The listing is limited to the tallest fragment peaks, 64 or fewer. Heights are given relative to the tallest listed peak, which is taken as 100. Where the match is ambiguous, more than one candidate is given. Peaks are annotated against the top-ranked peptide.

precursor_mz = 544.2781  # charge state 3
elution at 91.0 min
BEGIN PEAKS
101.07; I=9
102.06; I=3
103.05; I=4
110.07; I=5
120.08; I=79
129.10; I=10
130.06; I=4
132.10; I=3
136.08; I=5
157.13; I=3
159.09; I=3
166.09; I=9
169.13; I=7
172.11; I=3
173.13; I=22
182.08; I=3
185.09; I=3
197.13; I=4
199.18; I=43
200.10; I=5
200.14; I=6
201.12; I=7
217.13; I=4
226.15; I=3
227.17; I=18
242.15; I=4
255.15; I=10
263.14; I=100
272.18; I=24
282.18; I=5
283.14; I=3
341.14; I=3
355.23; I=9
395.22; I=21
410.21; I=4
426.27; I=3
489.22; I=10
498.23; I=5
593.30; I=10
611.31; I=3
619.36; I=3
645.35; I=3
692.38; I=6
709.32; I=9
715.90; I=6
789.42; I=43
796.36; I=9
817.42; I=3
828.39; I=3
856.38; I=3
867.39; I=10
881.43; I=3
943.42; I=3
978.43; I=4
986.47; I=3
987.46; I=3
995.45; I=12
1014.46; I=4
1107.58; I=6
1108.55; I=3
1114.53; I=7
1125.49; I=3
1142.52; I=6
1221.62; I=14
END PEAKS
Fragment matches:
ion	m/z
y1 +F	166.09
y2 +P	263.14
y3 +F	410.21
b2 +LI	227.17
b3 +Q	355.23
b4 +A	426.27
b10	1107.58
b11 +N	1221.62
b11^2	611.31
a2	199.18
internal QA-28	172.11
internal SP	185.09
internal QA	200.10
internal IQ	242.15
internal PEN	341.14
internal RDPE	498.23
internal PRDPEN	709.32
immonium Q	101.07
immonium E	102.06
immonium F	120.08
Candidate peptides:
#1 LIQASPRDPENFPF (prob. 99%)
PTMs: none | Formula: C75H111N19O22 | Error: -1.6 ppm | Explained intensity: 51% | Backbone bonds with an ion: 7 of 13 | Neutral mass: 1629.812 Da | Order not fixed by the main ion series: S5-E10

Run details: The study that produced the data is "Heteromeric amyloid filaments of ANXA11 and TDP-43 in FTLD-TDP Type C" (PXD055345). The sample was prepared from Homo sapiens. Recorded for this sample: material: prefrontal cortex, sarkosyl-insoluble filament extract; clinical group: FTLD-TDP type C; extract: sarkosyl-insoluble, chymotrypsin digest; fraction: 4. The digesting enzyme was chymotrypsin. Which instrument and fragmentation? Q Exactive Plus and HCD.